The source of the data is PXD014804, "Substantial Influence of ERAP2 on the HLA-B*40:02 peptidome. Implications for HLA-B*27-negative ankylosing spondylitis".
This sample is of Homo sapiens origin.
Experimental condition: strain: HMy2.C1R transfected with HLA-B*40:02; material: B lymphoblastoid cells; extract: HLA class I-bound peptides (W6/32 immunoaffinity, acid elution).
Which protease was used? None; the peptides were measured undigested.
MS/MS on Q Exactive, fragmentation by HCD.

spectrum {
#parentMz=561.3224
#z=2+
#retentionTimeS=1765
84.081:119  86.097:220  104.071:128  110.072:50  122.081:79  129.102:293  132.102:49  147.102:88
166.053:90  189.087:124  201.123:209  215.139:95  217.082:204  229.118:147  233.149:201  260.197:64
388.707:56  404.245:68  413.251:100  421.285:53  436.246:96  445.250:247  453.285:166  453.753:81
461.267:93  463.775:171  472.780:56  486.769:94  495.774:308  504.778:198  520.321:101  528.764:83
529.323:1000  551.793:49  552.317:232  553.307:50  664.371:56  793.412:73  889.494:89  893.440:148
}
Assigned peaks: 84.081 imm K-NH3 | 86.097 imm L/I | 132.102 y(1)+ | 189.087 a(2)+ | 215.139 y(2)-H2O+ | 217.082 b(2)+ | 233.149 y(2)+ | 388.707 b(6)++ | 421.285 y(7)-CH4SO++ | 436.246 b(7)-H2O++ | 445.250 b(7)++ | 453.285 y(7)++ | 486.769 b(8)-H2O++ | 495.774 b(8)++ | 529.323 precursor-CH4SO++ | 552.317 precursor-H2O++ | 889.494 b(7)+
Candidate: SEKRM[Oxidation]KLTL (very high)
Molecular formula: C47H88N14O15S; Theoretical neutral mass: 1120.6274 Da; Precursor mass error: +2.5 ppm; Explained intensity: 58%; Bond coverage: 4 of 8; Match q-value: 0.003; Protein match: Poly [ADP-ribose] polymerase 1 (PARP1, P09874); Location: 519-527; Protein's organism: Homo sapiens; Neutral mass: 1120.630 Da